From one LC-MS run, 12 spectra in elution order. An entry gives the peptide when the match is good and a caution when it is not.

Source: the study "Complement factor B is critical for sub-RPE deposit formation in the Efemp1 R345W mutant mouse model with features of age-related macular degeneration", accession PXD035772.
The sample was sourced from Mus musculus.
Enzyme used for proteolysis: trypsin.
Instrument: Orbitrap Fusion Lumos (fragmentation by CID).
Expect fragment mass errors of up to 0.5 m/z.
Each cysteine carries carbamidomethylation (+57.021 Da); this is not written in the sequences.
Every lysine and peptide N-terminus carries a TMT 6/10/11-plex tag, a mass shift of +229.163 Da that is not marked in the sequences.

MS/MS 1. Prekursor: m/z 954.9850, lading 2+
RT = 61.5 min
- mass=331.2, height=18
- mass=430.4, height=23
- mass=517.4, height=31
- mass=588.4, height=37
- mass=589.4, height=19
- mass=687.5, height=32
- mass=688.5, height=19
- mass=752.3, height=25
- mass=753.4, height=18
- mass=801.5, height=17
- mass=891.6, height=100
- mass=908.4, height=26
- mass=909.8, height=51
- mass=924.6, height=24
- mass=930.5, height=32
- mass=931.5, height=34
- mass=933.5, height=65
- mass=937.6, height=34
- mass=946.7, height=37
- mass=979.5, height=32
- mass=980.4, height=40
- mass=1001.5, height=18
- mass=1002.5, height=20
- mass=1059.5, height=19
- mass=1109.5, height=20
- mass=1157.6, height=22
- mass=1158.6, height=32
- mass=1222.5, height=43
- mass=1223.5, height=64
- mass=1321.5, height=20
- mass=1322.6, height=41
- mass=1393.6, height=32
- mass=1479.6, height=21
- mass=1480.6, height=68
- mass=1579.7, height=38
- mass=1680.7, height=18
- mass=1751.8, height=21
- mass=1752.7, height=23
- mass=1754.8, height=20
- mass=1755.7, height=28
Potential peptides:
1. TVSAVNEAGVTTCNTR [99%]
PTMs: only the fixed ones; Formula: C74[13C]4H134N23[15N]O29S; Bond coverage: 9 of 15; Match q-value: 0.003; Stretches of unproven order: G9-V10, T11-R16
Interpreted peaks:
1222.5 y11
588.4 b4
930.5 b7
687.5 b5
979.5 y9
517.4 b3
908.4 y8
752.3 y6
430.4 b2
1157.6 b10
1479.6 y14
1321.5 y12
589.4 b4 isotope
331.2 b1
1001.5 b8
801.5 b6

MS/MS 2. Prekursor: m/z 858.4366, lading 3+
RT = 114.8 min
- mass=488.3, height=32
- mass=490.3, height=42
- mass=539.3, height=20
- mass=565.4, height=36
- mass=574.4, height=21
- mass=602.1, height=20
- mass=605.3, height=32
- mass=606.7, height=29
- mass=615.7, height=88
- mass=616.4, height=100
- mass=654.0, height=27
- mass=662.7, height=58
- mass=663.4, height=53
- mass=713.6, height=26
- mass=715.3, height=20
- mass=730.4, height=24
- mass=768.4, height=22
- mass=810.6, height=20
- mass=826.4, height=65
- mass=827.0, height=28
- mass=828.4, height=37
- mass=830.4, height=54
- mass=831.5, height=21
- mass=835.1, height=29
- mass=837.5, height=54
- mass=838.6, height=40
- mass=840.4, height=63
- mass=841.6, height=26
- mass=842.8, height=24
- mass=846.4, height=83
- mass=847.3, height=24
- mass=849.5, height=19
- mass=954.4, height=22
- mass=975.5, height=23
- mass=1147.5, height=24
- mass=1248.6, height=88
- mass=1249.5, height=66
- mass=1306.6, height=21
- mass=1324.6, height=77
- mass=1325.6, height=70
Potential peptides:
1. ASTPEIM(+15.99)ATTPDGTVSYDNK at M+1 [90%]
PTMs: oxidation on M7; Formula: C104[13C]8H180N24[15N]2O40S; Bond coverage: 9 of 19; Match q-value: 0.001; Stretches of unproven order: A1-E5, A8-T9, P11-T14, V15-S16, N19-K20
Interpreted peaks:
615.7 b10-18^2+
1248.6 b10
1324.6 y10
1325.6 y10 isotope
1249.5 b10 isotope
662.7 y10^2+
490.3 y2
828.4 b6
605.3 y3
713.6 y11^2+
1147.5 b9
975.5 b7
768.4 y4
954.4 y6
1306.6 y10-18
574.4 b9^2+
715.3 b5

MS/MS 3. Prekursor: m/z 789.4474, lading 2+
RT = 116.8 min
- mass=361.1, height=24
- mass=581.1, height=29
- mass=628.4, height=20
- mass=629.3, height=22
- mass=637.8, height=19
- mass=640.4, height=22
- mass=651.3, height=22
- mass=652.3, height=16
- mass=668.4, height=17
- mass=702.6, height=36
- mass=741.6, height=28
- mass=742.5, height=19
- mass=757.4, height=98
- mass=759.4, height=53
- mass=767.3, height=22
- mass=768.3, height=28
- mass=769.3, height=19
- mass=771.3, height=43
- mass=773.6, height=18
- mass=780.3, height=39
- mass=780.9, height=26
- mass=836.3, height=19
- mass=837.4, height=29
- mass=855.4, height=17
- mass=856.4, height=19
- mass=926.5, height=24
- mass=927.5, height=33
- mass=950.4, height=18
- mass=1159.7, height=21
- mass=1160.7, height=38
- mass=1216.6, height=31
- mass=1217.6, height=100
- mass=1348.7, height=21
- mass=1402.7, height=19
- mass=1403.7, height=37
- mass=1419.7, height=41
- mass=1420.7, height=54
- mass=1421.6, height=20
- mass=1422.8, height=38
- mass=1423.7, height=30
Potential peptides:
1. MGPLINAPHLER at M+1 [99%]
PTMs: only the fixed ones; Formula: C67[13C]4H118N19[15N]O18S; Bond coverage: 8 of 11; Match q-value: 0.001; Stretches of unproven order: P3-L4, P8-H9, L10-E11
Interpreted peaks:
780.3 p-18^2+
1160.7 b9
1216.6 y11
837.4 b6-18
741.6 b5
361.1 b1
926.5 b7
651.3 y5
1159.7 y10
628.4 b4
1402.7 b11
836.3 y7
855.4 b6

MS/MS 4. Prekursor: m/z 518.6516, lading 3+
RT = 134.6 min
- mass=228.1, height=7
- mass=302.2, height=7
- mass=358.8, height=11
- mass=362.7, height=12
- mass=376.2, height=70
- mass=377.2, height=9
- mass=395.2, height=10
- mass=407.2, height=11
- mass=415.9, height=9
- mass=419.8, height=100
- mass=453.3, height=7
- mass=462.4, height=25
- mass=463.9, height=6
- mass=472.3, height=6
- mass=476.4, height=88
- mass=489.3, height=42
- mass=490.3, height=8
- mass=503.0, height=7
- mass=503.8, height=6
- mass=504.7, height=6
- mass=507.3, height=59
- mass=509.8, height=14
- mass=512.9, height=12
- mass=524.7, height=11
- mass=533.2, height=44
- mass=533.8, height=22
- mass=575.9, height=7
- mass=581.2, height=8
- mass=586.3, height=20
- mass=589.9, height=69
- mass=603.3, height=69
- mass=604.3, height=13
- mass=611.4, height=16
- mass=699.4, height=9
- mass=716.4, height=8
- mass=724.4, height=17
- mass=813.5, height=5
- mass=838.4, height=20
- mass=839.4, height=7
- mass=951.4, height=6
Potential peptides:
1. H(+15.99)EVININLK [65%]
Interpreted peaks:
419.8 b5^2+
476.4 b6^2+
376.2 y1
589.9 b8^2+
603.3 y3
533.2 b7^2+
489.3 y2
586.3 y8^2+ or y3-17
838.4 b5
724.4 b4
611.4 b3
604.3 y3 isotope
362.7 b4^2+
524.7 b7-17^2+ or b7-18^2+
358.8 y4^2+
377.2 y1 isotope
415.9 y5^2+
699.4 y4-17
490.3 y2 isotope
716.4 y4
839.4 b5 isotope
302.2 y3^2+
951.4 b6
813.5 y5-17

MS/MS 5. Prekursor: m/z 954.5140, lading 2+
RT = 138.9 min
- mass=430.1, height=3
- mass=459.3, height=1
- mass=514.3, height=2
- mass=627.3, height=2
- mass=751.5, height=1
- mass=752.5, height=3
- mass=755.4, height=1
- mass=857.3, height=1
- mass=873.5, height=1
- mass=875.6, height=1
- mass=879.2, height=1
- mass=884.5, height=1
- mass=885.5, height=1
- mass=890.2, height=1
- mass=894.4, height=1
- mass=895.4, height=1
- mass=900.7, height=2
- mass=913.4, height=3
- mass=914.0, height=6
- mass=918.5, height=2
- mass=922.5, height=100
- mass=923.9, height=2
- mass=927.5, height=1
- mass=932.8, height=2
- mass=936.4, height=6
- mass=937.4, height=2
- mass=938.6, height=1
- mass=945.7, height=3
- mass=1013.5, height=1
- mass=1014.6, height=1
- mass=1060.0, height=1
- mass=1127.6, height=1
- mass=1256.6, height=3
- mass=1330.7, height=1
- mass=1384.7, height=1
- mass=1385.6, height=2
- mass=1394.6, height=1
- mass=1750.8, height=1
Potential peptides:
1. NGLLQEELEEM(+15.99)K at M+1 [85%]
PTMs: oxidation on M11; Formula: C76[13C]8H141N17[15N]2O28S; Bond coverage: 3 of 11; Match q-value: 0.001; Stretches of unproven order: N1-Q5, L8-K12
Interpreted peaks:
884.5 b6
1013.5 b7
755.4 b5
1014.6 b7 isotope

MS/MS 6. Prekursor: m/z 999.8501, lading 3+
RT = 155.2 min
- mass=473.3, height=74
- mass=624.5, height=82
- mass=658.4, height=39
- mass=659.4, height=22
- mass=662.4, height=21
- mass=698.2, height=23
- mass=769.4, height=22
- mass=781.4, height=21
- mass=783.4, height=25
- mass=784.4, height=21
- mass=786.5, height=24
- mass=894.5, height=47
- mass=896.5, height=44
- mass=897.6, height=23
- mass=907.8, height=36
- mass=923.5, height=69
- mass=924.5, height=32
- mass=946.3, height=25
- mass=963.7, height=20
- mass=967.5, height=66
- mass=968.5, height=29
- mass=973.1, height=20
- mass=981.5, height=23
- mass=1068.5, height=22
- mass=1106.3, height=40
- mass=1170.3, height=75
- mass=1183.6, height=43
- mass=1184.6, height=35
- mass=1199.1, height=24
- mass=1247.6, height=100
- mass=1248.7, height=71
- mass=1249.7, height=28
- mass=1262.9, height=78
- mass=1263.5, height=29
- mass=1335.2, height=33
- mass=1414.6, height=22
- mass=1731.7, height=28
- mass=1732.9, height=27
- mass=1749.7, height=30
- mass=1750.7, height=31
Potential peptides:
1. VYQYLATDCASTFPQVHQGQPK at M+1 [95%]
PTMs: only the fixed ones; Formula: C129[13C]8H208N32[15N]2O39S; Bond coverage: 11 of 21; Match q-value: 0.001; Stretches of unproven order: V1-Y4, C9-A10, S11-F13, P14-V16, G19-Q20, P21-K22
Interpreted peaks:
1247.6 y9
624.5 y9^2+
1262.9 b20^2+
1170.3 b18^2+
473.3 y2
1248.7 y9 isotope
923.5 y6
967.5 b6
896.5 b5
1183.6 b8
1106.3 b17^2+
658.4 y4
907.8 y14^2+
1184.6 b8 isotope
924.5 y6 isotope
1750.7 b13 isotope
1749.7 b13
968.5 b6 isotope
1731.7 b13-18
1732.9 b13-18 isotope
783.4 b4
786.5 y5
897.6 b5 isotope
1068.5 b7
769.4 y5-17
1414.6 b10
659.4 y4 isotope

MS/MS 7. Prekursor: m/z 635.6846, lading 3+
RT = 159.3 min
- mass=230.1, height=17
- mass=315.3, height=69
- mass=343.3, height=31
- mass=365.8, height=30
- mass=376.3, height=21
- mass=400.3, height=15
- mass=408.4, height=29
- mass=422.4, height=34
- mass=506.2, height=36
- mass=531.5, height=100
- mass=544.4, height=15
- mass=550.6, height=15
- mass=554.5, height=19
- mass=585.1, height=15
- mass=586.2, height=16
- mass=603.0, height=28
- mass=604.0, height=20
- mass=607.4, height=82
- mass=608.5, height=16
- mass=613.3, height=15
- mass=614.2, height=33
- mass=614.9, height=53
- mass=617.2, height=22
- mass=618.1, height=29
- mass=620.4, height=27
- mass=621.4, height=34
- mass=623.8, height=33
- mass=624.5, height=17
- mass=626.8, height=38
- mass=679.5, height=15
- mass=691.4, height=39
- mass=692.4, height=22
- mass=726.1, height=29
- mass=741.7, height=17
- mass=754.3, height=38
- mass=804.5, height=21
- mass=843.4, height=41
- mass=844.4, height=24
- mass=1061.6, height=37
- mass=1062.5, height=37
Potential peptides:
1. RAGDTIPCIFQAVAR at M+1 [90%]
PTMs: only the fixed ones; Formula: C80[13C]4H139N24[15N]O23S; Bond coverage: 6 of 14; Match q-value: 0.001; Stretches of unproven order: R1-D4, P7-C8, Q11-R15
Interpreted peaks:
531.5 y9^2+
607.4 b9^2+
315.3 b4^2+
843.4 b6
691.4 y6
1061.6 y9
422.4 b6^2+
365.8 b5^2+
844.4 b6 isotope
692.4 y6 isotope
804.5 y7
550.6 b8^2+
544.4 y5

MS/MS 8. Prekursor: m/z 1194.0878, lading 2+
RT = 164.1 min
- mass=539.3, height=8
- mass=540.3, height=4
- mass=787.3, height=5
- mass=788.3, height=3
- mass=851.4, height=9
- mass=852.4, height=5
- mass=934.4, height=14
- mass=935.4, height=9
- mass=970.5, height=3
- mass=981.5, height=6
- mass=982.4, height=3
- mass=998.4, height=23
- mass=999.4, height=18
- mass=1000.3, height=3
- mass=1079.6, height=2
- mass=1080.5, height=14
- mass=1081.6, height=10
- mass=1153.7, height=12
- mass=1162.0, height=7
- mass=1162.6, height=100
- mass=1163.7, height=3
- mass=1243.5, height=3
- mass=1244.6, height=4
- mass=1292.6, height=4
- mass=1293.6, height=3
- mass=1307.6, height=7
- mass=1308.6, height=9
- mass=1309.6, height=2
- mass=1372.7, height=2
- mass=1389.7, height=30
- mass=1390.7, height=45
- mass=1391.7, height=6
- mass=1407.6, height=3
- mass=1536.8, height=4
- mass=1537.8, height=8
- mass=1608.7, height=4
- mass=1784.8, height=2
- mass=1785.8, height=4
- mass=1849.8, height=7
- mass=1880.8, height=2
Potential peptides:
1. NM(+15.99)W(+31.99)AAFPPDVGGNVDYK [35%]
Interpreted peaks:
1389.7 y11
998.4 b6
999.4 b6 isotope
1080.5 y8
1081.6 y8 isotope
851.4 b5
539.3 y2
1307.6 b9
852.4 b5 isotope
1536.8 y12
1292.6 y10
970.5 a6
1293.6 y10 isotope
1372.7 y11-17

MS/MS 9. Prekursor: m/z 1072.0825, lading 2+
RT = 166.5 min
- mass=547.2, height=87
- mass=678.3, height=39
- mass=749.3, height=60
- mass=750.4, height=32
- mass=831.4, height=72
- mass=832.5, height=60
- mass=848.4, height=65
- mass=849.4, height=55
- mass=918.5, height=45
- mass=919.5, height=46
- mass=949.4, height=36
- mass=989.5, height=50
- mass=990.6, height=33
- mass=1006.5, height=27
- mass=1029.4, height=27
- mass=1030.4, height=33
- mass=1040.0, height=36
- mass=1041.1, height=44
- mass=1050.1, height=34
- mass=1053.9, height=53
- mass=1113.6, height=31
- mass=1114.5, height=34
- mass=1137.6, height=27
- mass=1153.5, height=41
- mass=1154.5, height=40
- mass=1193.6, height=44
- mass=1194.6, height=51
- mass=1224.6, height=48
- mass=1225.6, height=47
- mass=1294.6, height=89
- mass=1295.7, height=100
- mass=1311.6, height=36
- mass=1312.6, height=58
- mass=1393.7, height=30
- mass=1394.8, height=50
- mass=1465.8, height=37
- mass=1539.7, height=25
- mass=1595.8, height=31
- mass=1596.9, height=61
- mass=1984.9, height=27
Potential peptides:
1. TTDMAVTGFASPLSTGK at M+1 [99%]
PTMs: only the fixed ones; Formula: C88[13C]8H158N20[15N]2O30S; Bond coverage: 9 of 16; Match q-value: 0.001; Stretches of unproven order: T1-D3, P12-K17
Interpreted peaks:
1294.6 y11
547.2 b3
831.4 y6
848.4 b6
749.3 b5
989.5 y8
1224.6 b10
918.5 y7
1193.6 y10
1153.5 b9
678.3 b4
1311.6 b11
949.4 b7
990.6 y8 isotope
750.4 b5 isotope
1595.8 y14
1393.7 y12
1006.5 b8

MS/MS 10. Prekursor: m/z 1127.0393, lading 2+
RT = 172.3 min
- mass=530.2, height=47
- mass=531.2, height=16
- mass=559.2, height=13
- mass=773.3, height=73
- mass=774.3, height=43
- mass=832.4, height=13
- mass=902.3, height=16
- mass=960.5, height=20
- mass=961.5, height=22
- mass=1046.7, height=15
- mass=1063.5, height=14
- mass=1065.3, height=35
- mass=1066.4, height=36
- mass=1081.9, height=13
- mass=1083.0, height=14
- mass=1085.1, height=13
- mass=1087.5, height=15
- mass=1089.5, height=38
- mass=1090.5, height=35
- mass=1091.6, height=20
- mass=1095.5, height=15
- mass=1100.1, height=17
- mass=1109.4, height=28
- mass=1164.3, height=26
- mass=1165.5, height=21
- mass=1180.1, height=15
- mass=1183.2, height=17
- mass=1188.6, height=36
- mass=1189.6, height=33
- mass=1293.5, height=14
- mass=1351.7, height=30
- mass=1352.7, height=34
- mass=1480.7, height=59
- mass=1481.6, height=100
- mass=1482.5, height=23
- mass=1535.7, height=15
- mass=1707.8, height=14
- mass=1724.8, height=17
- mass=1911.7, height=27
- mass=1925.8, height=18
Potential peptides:
1. LSECLQEVYEPEW(+31.99)PGR [35%]
Interpreted peaks:
773.3 y6
1480.7 b10
530.2 y4-17
774.3 y6 isotope
1089.5 b7
1188.6 b8
1065.3 y8
1189.6 b8 isotope
1351.7 b9
1164.3 y9
1165.5 y9 isotope
960.5 b6
902.3 y7
1293.5 y10
559.2 b3
832.4 b5

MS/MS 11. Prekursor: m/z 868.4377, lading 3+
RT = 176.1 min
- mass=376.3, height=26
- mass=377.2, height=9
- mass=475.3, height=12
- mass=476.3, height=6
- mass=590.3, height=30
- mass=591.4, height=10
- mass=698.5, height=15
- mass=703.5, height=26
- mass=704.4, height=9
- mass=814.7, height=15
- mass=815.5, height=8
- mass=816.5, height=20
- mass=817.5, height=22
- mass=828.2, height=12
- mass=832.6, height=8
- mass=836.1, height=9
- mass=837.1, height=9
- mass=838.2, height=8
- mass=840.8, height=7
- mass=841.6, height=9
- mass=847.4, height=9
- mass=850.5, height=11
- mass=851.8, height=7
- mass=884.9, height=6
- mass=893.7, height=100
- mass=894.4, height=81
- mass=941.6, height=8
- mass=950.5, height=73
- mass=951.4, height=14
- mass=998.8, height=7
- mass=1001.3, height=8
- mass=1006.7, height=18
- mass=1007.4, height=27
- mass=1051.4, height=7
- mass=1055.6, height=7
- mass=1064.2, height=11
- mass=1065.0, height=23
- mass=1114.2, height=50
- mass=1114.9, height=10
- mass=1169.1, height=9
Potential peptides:
1. CEM(+15.99)EQQSQEYNILLDVK at M+2 [70%]
2. CEM(+15.99)EQQSQEYN(+0.98)ILLDVK at M+1 [15%]
Interpreted peaks (first sequence):
893.7 b12^2+
590.3 y3
376.3 y1
703.5 y4
816.5 y5
1006.7 b14^2+
698.5 b9^2+
475.3 y2
1064.2 b15^2+
591.4 y3 isotope
377.2 y1 isotope
704.4 y4 isotope
1051.4 b6

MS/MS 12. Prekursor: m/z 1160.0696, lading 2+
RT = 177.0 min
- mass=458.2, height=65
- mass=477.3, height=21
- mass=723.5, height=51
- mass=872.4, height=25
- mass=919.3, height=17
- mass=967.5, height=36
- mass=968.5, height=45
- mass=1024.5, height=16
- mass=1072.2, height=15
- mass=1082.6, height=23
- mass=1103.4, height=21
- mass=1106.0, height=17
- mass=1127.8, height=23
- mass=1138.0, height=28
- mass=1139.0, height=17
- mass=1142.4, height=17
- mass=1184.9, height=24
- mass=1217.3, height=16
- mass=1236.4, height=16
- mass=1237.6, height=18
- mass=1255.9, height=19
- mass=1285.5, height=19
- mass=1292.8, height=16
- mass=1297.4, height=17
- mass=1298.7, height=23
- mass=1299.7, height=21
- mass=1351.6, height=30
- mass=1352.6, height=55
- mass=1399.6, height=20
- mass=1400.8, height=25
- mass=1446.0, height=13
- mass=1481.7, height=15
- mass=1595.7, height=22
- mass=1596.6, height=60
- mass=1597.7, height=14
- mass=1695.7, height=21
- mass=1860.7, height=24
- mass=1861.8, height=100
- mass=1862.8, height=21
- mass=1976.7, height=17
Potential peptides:
1. LDGPCFTSEDEDVFTK at M+1 [90%]
PTMs: only the fixed ones; Formula: C96[13C]8H158N20[15N]2O35S; Bond coverage: 7 of 15; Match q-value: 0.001; Stretches of unproven order: L1-D2, G3-F6, S8-E9, E11-D12, V13-F14, T15-K16
Interpreted peaks:
458.2 b2
723.5 y4
967.5 y6
1351.6 b10
1860.7 y14
1298.7 y9
1082.6 y7
1595.7 b12
477.3 y2
1299.7 y9 isotope
1399.6 y10
919.3 b6
1236.4 b9